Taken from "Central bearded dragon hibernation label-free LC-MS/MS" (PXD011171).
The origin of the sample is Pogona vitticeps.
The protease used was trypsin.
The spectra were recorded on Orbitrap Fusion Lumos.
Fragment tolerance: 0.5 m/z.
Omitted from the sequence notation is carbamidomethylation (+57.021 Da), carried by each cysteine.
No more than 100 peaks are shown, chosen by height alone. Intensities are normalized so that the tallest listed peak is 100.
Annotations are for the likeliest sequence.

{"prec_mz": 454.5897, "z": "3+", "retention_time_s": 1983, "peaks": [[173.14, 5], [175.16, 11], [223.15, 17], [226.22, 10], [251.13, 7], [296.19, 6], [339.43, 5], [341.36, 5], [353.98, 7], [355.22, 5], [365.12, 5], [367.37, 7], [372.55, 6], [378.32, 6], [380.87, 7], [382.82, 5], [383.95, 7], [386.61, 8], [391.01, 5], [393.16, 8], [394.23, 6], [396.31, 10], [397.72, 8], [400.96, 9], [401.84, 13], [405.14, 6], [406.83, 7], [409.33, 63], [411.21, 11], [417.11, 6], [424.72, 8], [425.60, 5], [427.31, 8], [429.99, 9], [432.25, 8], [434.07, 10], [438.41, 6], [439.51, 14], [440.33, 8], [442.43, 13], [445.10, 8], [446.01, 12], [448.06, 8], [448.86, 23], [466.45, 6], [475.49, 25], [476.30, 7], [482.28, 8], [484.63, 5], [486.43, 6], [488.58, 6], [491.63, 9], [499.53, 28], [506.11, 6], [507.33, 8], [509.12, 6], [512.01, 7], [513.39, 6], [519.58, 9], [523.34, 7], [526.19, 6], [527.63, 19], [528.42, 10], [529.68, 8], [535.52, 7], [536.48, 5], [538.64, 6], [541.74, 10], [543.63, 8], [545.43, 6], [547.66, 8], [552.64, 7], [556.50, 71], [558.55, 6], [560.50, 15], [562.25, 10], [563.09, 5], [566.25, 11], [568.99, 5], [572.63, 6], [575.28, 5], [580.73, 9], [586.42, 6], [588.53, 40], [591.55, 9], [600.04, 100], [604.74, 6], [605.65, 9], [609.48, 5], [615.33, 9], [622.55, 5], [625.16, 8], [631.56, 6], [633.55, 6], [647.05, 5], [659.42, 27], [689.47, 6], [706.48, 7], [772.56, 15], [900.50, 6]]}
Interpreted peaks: 175.16 [y1], 432.25 [y3], 560.50 [y4], 659.42 [y5], 772.56 [y6], 900.50 [y7], 499.53 [y8(2+)], 556.50 [y10(2+)], 600.04 [y11(2+)], 251.13 [b2], 365.12 [b4], 401.84 [b8(2+)], 223.15 [a2], 448.86 [precursor-H2O(3+)]
Putative peptide: YSGGPQIVKKER
Certainty: very high, 99%
Modified residues: none
Elemental formula: C60H100N18O18
Monoisotopic mass: 1360.7463 Da
Error: +0.7 ppm
Taxon: Pogona vitticeps